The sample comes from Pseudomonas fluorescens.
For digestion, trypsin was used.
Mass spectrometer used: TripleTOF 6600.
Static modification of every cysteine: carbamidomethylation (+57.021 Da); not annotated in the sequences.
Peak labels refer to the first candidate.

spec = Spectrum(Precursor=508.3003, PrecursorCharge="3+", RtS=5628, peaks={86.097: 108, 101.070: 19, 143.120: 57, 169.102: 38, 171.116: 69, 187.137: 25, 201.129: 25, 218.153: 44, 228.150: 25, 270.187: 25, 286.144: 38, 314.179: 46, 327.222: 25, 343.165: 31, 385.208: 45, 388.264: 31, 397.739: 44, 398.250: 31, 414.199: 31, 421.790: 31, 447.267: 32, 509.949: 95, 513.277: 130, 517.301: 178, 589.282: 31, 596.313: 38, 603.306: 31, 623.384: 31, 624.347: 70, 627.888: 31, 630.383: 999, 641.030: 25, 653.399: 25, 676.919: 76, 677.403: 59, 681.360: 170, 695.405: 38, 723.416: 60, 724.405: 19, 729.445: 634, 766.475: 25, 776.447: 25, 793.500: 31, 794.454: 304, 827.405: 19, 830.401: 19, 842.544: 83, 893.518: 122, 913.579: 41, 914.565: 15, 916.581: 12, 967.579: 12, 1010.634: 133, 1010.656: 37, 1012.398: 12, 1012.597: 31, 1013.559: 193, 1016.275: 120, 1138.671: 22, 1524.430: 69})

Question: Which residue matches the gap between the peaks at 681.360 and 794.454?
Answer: The residue mass of leucine or isoleucine (L/I) is 113.084, which matches the gap of 113.094.

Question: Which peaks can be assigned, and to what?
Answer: y2+ = 218.153 | y4+ = 388.264 | y5+ = 517.301 | y6+ = 630.383 | y7+ = 729.445 | y8+ = 842.544 | y9+ = 913.579 | y10+ = 1010.634 | y12+ = 1138.671 | b2+ = 171.116 | b3+ = 270.187 | b4+ = 385.208 | b6+ = 513.277 | b8+ = 681.360 | b9+ = 794.454 | b10+ = 893.518 | b9-H2O+ = 776.447 | a2+ = 143.120 | int(VDGA) = 343.165 | int(PALVLE) = 623.384 | imm(L/I) = 86.097

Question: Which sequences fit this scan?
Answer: AVVDGAPALVLEAVAK
Reliability: almost certain

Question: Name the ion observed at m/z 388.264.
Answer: The m/z 388.264 peak is y4+, meaning the last 4 residues (AVAK), charge 1+.

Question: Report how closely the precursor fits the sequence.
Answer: The error is +1.6 ppm relative to the theoretical m/z of 508.2995.

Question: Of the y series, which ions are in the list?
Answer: y2, y4, y5, y6, y7, y8, y9, y10 and y12.

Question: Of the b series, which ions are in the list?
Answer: b2, b3, b4, b6, b8, b9 and b10.